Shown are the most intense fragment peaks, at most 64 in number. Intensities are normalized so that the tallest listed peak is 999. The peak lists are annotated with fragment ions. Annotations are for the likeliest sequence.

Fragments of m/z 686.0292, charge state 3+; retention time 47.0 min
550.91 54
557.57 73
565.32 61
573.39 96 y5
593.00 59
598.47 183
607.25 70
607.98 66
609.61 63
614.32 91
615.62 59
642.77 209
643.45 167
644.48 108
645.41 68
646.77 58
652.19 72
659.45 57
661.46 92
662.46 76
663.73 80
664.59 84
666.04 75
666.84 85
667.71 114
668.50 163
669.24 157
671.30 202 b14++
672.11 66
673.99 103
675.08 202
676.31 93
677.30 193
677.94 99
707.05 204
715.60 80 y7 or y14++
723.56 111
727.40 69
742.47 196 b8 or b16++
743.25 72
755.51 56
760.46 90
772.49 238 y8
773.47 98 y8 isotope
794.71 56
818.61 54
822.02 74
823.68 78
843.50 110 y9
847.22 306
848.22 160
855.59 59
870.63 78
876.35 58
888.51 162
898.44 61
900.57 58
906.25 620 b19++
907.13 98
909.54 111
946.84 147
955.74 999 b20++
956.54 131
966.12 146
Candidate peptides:
1. LVQGAASDQETLAGAAQQAVK (90%)
Mods: none
Elemental formula: C86H146N26O32
Calculated monoisotopic mass: 2055.0596 Da
Explained intensity: 32%
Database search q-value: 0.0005
Precursor neutral mass: 2055.066 Da
Residues whose order the peaks leave open: L1-L12, Q17-A19

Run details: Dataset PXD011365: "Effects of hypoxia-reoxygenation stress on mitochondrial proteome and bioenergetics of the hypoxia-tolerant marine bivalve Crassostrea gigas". Taxon: Magallana gigas. Sample details: material: gill mitochondria. Protease used: trypsin. Peptides were fragmented with CID. The fragment scans are low resolution (about ±0.5 m/z).